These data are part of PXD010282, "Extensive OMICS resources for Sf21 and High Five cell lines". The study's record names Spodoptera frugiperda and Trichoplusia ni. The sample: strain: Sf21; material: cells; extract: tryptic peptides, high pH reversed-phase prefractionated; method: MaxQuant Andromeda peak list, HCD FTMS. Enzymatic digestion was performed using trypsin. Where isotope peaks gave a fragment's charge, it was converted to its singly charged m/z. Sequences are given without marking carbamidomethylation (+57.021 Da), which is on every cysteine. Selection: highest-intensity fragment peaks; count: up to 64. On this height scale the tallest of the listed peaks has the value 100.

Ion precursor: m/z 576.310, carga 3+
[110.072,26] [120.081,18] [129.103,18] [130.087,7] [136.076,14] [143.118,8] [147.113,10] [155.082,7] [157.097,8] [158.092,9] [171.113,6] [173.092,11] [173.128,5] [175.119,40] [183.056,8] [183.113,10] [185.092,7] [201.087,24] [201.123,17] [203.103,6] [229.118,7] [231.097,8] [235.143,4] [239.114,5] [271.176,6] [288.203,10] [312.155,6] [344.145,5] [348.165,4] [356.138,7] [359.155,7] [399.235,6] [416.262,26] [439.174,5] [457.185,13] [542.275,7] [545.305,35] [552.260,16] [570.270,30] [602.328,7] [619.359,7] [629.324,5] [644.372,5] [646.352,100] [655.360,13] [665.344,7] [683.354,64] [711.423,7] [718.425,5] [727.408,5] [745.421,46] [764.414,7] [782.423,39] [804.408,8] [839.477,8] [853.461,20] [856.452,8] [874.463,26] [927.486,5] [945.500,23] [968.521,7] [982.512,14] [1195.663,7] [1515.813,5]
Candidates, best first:
1. M[Oxidation]AHTLLVAEVTEQLR (confidence 99%)
Modified residues: oxidation on M1
Molecular formula: C74H127N21O24S
Intensity explained: 82%
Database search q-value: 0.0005
Observed mass: 1725.908 Da
Stretches of unproven order: M1-H3
Fragment ions: 175.119 y1+ +R, 288.203 y2+ +L, 416.262 y3+ +Q, 545.305 y4+ +E, 646.352 y5+ +T, 745.421 y6+ +V, 874.463 y7+ +E, 945.500 y8+ +A, 356.138 b3+ +M[Oxidation]AH, 457.185 b4+ +T, 570.270 b5+ +L, 683.354 b6+ +L, 782.423 b7+ +V, 853.461 b8+ +A, 982.512 b9+ +E, 158.092 y1-NH3+, 271.176 y2-NH3+, 399.235 y3-NH3+, 629.324 y5-NH3+, 727.408 y6-H2O+, 856.452 y7-H2O+, 927.486 y8-H2O+, 155.082 b2-CH4SO+, 439.174 b4-H2O+, 552.260 b5-H2O+, 619.359 b6-CH4SO+, 665.344 b6-H2O+, 718.425 b7-CH4SO+, 764.414 b7-H2O+, 542.275 a5+, 655.360 a6+, 143.118 VA-CO internal, 171.113 VA internal, 173.092 AE-CO internal, 173.128 VT-CO internal, 183.113 VT-H2O internal, 201.087 AE internal, 201.123 VT internal, 203.103 TE-CO internal, 229.118 EV internal, 231.097 TE internal, 239.114 HT internal, 359.155 TEQ internal, 110.072 imm H